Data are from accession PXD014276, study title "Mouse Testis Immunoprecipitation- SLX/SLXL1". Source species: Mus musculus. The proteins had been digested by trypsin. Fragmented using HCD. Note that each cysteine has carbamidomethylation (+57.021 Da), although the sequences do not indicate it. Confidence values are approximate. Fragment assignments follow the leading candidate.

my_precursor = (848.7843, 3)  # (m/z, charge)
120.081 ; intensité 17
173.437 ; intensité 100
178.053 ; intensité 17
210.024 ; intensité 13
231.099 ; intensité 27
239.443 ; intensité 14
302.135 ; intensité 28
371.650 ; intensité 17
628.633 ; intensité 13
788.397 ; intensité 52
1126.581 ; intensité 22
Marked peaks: 231.099 (b2) | 302.135 (b3) | 788.397 (y6) | 1126.581 (y9)
Best candidate: TEALEPVLLHSEVPQIPTQWEK
Posterior probability: 60%
Neutral mass: 2543.331 Da